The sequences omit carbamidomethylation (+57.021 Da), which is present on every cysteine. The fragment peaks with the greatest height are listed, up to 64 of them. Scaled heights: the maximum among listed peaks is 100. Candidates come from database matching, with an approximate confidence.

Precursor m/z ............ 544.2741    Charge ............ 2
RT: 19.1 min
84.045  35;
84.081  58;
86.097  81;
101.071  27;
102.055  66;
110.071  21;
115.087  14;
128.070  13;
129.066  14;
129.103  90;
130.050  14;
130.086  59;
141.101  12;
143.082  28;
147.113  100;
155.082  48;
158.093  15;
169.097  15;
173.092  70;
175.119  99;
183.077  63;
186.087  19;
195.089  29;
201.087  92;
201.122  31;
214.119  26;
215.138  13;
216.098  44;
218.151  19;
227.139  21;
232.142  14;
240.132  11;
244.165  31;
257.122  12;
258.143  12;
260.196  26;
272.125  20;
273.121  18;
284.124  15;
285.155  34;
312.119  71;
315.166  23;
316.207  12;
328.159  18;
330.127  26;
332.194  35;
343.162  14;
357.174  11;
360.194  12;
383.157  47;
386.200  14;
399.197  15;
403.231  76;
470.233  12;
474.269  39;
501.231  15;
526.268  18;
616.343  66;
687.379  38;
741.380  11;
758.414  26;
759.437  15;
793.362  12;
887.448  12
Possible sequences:
1. EAEAAAAAANAK (very high, 99%)
Modified residues: none | Elemental formula: C44H74N14O18 | Share of listed intensity explained: 64% | Cleavages seen: 9 of 11 | Protein: Modifier of protein aggregation 4 (moag-4, Q9BKU8) | Protein's organism: Caenorhabditis elegans
Fragment annotation:
- 147.113: y1
- 218.151: y2
- 332.194: y3
- 403.231: y4
- 474.269: y5
- 616.343: y7
- 687.379: y8
- 758.414: y9
- 201.087: b2
- 330.127: b3
- 129.103: y1-H2O
- 130.086: y1-NH3
- 201.122: y2-NH3
- 315.166: y3-NH3
- 386.200: y4-NH3
- 183.077: b2-H2O
- 312.119: b3-H2O
- 383.157: b4-H2O
- 102.055: a1
- 173.092: a2
- 115.087: internal AA-CO
- 143.082: internal AA
- 158.093: internal AN-CO
- 186.087: internal AN
- 214.119: internal AAA
- 272.125: internal AEA
- 285.155: internal AAAA
- 328.159: internal AAAN
- 343.162: internal AEAA
- 84.045: imm(E-H2O)
- 84.081: imm(K-NH3)

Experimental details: Species listed for the study: Caenorhabditis elegans and Homo sapiens. The sample was digested using trypsin. The instrument in this experiment was Q Exactive HF; ions were fragmented by HCD.